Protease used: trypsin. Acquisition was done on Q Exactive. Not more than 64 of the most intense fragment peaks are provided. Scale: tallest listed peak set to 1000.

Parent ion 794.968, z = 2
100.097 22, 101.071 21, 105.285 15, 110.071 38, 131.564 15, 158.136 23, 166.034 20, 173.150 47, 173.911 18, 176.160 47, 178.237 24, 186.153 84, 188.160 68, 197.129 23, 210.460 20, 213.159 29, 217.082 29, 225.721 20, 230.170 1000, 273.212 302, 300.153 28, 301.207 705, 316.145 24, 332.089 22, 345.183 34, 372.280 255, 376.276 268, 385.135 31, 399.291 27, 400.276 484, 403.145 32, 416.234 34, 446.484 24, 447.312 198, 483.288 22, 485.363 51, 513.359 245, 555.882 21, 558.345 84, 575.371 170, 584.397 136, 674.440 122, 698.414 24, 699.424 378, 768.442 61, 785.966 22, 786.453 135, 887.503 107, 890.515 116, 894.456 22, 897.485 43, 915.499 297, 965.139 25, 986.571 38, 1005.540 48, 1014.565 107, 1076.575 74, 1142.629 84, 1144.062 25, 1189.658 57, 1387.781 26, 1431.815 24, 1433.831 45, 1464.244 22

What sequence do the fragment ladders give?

The precursor ion (m/z 794.968, charge 2+) has a neutral mass of 1587.921 Da.

y ladder, starting at 19.018 for water plus a proton, read from the C-terminus:
y1 376.276: +357.258 = K(+229.16)
y2 447.312: +71.036 = A
y3 575.371: +128.059 = Q
y4 674.440: +99.069 = V
y6 890.515: +216.075 = possibly D + T, or E + S (order not shown)
y7 1005.540: +115.025 = D
y8 1076.575: +71.035 = A
y9 1189.658: +113.083 = L/I
Subtract the last y ion from the whole peptide (MH+): 399.27 = possibly A + V, or G + L/I, after taking off the terminal +229.16 (order not shown)

We read the b series from the N-terminus, starting from a proton (1.007):
b1 301.207: +300.200 = A with the terminal +229.16
b2 400.276: +99.069 = V
b3 513.359: +113.083 = L/I
b4 584.397: +71.038 = A
b5 699.424: +115.027 = D
b6 786.453: +87.029 = S
b7 915.499: +129.046 = E
b8 1014.565: +99.066 = V
b9 1142.629: +128.064 = Q
From: last b ion; to: whole peptide (MH+ - H2O); difference: 428.29 = possibly A + K(+229.16) (order not shown)

The spectrum is assigned to (tmt)-AVLADSEVQAK(tmt), calculated mass 1587.924 Da. The ladders do not distinguish L from I.

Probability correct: 99%
Annotated peaks: immonium Q 101.071 | int VL 213.159 | int SE 217.082 | tag ion 230.170 | a1 273.212 | int LAD 300.153 | b1 301.207 | a2 372.280 | y1 376.276 | b2 400.276 | int ADSE 403.145 | y2 447.312 | a3 485.363 | b3 513.359 | y3-NH3 558.345 | y3 575.371 | b4 584.397 | y4 674.440 | b5 699.424 | b6-H2O 768.442 | parent-H2O^2 785.966 | b6 786.453 | a7 887.503 | y6 890.515 | b7-H2O 897.485 | b7 915.499 | a8 986.571 | y7 1005.540 | b8 1014.565 | y8 1076.575 | b9 1142.629 | y9 1189.658